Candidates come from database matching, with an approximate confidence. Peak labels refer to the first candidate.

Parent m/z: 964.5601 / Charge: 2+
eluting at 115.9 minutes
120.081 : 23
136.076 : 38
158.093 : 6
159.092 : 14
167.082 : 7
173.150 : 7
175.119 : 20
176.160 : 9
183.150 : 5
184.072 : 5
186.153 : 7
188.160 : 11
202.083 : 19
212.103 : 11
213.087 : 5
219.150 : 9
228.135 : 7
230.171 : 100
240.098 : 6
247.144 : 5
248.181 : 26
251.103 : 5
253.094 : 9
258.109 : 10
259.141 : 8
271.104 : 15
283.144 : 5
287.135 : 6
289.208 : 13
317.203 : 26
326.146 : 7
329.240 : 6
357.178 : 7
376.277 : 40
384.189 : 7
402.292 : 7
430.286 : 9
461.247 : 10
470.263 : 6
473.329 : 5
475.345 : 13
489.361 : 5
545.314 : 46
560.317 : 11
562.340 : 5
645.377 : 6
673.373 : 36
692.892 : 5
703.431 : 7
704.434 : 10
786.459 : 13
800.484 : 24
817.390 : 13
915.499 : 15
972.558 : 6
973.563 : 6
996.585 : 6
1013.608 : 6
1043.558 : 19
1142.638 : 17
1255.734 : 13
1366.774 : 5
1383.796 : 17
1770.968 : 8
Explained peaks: 230.171 (cleaved tag), 545.314 (b3), 673.373 (b4), 317.203 (b1), 175.119 (y1), 1043.558 (b7), 1383.796 (y13), 1142.638 (b8), 915.499 (b6), 289.208 (a1), 786.459 (b5), 560.317 (y6), 461.247 (y5), 430.286 (b2), 259.141 (y2-NH3), 357.178 (internal-LDQ), 402.292 (a2), 996.585 (y10-NH3), 1013.608 (y10), 645.377 (a4), 158.093 (y1-NH3), 287.135 (internal-GGAT), 470.263 (internal-LDQI), 1366.774 (y13-NH3)
Plausible peptides:
* (tmt)-SLDQIEQVILVGGATR (0.99)
PTMs: a TMT 6/10/11-plex tag on the N-terminus
Chemical formula: C81[13C]4H147N22[15N]O27
Calculated mass: 1927.0941 Da
Share of listed intensity explained: 49%
Bonds covered: 11 of 15
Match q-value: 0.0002
Source protein: Hypoxia up-regulated protein 1 (Hyou1, Q9JKR6)
Location: 373-388
Stretches of unproven order: G12-T15

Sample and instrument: Sample species: Mus musculus. Experimental condition: material: spinal cord, Triton X-100 insoluble fraction; extract: 0.5% Triton X-100 insoluble fraction. The enzyme used for digestion was trypsin. MS/MS acquired on Orbitrap Fusion Lumos.